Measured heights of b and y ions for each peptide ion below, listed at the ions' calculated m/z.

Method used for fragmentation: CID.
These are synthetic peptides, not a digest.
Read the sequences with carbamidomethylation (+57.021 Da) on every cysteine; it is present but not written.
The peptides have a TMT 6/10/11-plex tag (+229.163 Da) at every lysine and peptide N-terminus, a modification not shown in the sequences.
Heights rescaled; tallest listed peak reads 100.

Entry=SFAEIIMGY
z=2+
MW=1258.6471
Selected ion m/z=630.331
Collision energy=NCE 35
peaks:
1) 239.10	13 = y2
2) 370.14	39 = y3
3) 483.23	24 = y4
4) 596.31	5 = y5
5) 664.35	8 = b4
6) 777.43	39 = b5
7) 890.52	100 = b6
8) 1021.56	24 = b7
9) 1078.58	16 = b8
//

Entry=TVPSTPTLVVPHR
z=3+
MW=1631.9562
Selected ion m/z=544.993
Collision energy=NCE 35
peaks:
1) 175.12	4 = y1
2) 205.12	1 = y3^2
3) 304.19	2 = y5^2
4) 312.18	3 = y2
5) 331.22	1 = b1
6) 360.73	7 = y6^2
7) 409.23	59 = y3
8) 411.25	5 = y7^2
9) 430.29	30 = b2
10) 459.78	100 = y8^2
11) 508.30	45 = y4
12) 510.30	14 = y9^2
13) 527.34	70 = b3
14) 553.82	12 = y10^2
15) 602.35	2 = y11^2
16) 607.37	57 = y5
17) 614.37	5 = b4
18) 651.88	5 = y12^2
19) 715.42	63 = b5
20) 720.45	17 = y6
21) 729.93	9 = b12^2
22) 821.50	6 = y7
23) 913.52	11 = b7
24) 918.55	8 = y8
25) 1026.60	4 = b8
26) 1125.67	2 = b9
//

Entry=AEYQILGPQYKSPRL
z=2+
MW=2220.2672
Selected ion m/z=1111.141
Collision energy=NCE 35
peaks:
1) 385.26	3 = y3
2) 430.25	12 = b2
3) 472.29	7 = y4
4) 593.31	12 = b3
5) 694.42	4 = y10^2
6) 721.37	59 = b4
7) 750.96	1 = y11^2
8) 814.99	1 = y12^2
9) 829.55	8 = y5
10) 834.46	63 = b5
11) 875.50	5 = b11^2
12) 896.52	18 = y13^2
13) 919.02	12 = b12^2
14) 947.54	47 = b6
15) 961.04	8 = y14^2
16) 967.54	3 = b13^2
17) 992.61	10 = y6
18) 1004.56	30 = b7
19) 1045.59	14 = b14^2
20) 1120.67	1 = y7
21) 1217.72	40 = y8
22) 1229.67	4 = b9
23) 1274.74	100 = y9
24) 1387.83	55 = y10
25) 1392.74	4 = b10
26) 1500.91	22 = y11
27) 1628.97	11 = y12
28) 1749.99	4 = b11
29) 1792.03	10 = y13
30) 1837.03	3 = b12
31) 1921.07	5 = y14
//

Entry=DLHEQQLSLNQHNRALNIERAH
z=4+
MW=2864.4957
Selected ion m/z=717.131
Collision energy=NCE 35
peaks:
1) 345.20	26 = b1
2) 362.70	11 = b4^2
3) 426.74	32 = y7^2
4) 458.28	11 = b2
5) 490.75	58 = b6^2
6) 540.31	11 = y9^2
7) 547.30	42 = b7^2
8) 591.65	11 = y15^3
9) 595.34	26 = b3
10) 596.31	11 = b13^3
11) 597.33	16 = y10^2
12) 629.34	5 = y16^3
13) 648.34	21 = b14^3
14) 665.86	26 = y11^2
15) 672.02	21 = b15^3
16) 704.38	16 = b10^2
17) 724.38	11 = b4
18) 729.89	11 = y12^2
19) 739.38	5 = y6
20) 747.73	11 = b17^3
21) 757.73	16 = y19^3
22) 786.91	32 = y13^2
23) 828.44	16 = b19^3
24) 841.11	42 = y21^3
25) 843.45	26 = y14^2
26) 852.47	11 = y7
27) 880.47	11 = b20^3
28) 886.97	100 = y15^2
29) 904.15	37 = b21^3
30) 943.51	68 = y16^2
31) 1007.54	32 = y17^2
32) 1071.57	16 = y18^2
33) 1136.09	5 = y19^2
//

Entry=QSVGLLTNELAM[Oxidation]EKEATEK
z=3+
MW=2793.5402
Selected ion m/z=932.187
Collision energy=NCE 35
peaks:
1) 358.23	50 = b1
2) 376.28	100 = y1
3) 544.33	50 = b3
4) 582.36	100 = y6^2
5) 677.40	50 = y4
6) 714.43	100 = b5
7) 755.91	100 = y9^2
8) 806.45	50 = y5
9) 827.52	100 = b6
10) 1059.58	50 = b15^2
11) 1126.12	100 = y16^2
12) 1210.14	100 = b18^2
13) 1219.17	50 = y18^2
//

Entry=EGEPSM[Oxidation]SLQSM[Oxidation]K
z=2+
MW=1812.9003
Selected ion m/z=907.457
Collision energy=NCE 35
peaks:
1) 545.28	9 = b3
2) 876.40	100 = b6
3) 1204.57	1 = b9
4) 1269.64	7 = y9
//

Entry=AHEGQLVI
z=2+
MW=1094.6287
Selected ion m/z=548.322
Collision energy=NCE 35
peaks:
1) 231.17	1 = y2
2) 376.70	28 = b5^2
3) 433.24	100 = b6^2
4) 438.27	2 = b2
5) 482.77	72 = b7^2
6) 567.31	1 = b3
7) 624.33	1 = b4
8) 752.39	4 = b5
9) 865.47	4 = b6
//

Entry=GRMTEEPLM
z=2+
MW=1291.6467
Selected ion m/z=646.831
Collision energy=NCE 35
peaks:
1) 360.20	12 = y3
2) 402.72	24 = b5^2
3) 467.24	65 = b6^2
4) 515.76	41 = b7^2
5) 572.31	100 = b8^2
6) 804.42	12 = b5
7) 933.47	29 = b6
//

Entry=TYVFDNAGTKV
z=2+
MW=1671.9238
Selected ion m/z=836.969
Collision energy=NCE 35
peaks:
1) 331.22	11 = b1
2) 467.26	2 = y7^2
3) 475.34	8 = y2
4) 494.28	23 = b2
5) 576.39	6 = y3
6) 590.33	3 = y9^2
7) 593.35	24 = b3
8) 633.41	18 = y4
9) 671.86	6 = y10^2
10) 704.45	16 = y5
11) 740.42	16 = b4
12) 778.43	100 = b10^2
13) 818.49	96 = y6
14) 855.45	61 = b5
15) 933.52	16 = y7
16) 969.49	10 = b6
17) 1040.53	11 = b7
18) 1080.59	36 = y8
19) 1097.55	8 = b8
20) 1179.66	17 = y9
21) 1198.59	4 = b9
22) 1342.72	15 = y10
//

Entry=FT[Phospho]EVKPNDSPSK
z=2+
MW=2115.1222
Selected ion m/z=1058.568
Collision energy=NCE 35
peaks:
1) 376.28	10 = y1
2) 377.24	3 = b1
3) 463.31	3 = y2
4) 558.25	6 = b2
5) 560.36	15 = y3
6) 647.39	100 = y4
7) 665.89	3 = y8^2
8) 687.30	5 = b3
9) 715.42	3 = y9^2
10) 735.38	2 = b8^2
11) 762.42	4 = y5
12) 779.95	7 = y10^2
13) 786.36	12 = b4
14) 870.45	6 = y11^2
15) 876.46	3 = y6
16) 973.52	60 = y7
17) 1143.62	33 = b5
18) 1240.67	1 = b6
19) 1330.77	13 = y8
20) 1354.72	4 = b7
21) 1429.84	6 = y9
22) 1469.74	48 = b8
23) 1558.88	12 = y10
24) 1739.90	1 = y11
25) 1740.86	1 = b11
//